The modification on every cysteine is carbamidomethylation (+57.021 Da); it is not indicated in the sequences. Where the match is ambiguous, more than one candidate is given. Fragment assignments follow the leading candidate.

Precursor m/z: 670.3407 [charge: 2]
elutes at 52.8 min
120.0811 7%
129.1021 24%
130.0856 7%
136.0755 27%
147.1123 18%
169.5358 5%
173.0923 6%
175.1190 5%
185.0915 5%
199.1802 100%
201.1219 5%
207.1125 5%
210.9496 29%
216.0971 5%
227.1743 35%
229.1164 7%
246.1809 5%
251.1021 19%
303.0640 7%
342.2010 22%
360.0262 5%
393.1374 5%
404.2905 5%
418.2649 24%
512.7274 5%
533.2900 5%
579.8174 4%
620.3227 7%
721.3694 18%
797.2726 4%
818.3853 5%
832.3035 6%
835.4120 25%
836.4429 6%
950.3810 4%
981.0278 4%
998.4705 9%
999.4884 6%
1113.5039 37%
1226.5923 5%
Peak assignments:
y1 147.11
y2 246.18
y4 418.26
y5 533.29
y6 620.32
y7 721.37
y8 835.41
y9 998.47
y10 1113.50
y11 1226.59
b2 227.17
b3 342.20
y1-H2O 129.10
y1-NH3 130.09
y8-NH3 818.39
a2 199.18
int TA 173.09
int LD-CO 201.12
int NT 216.10
int LD 229.12
int DYN 393.14
imm(Y) 136.08
Hits:
* ILDYNTSDTAVK, 99%
Elemental formula: C58H94N14O22
Monoisotopic mass: 1338.6667 Da
Neutral mass: 1338.667 Da
Order taken from the database: T9-A10

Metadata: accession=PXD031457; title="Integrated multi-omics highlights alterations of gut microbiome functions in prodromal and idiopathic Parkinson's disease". Sample details: organism: human gut metagenome; material: feces. The proteins underwent trypsin digestion. The peptides were measured on Q Exactive HF.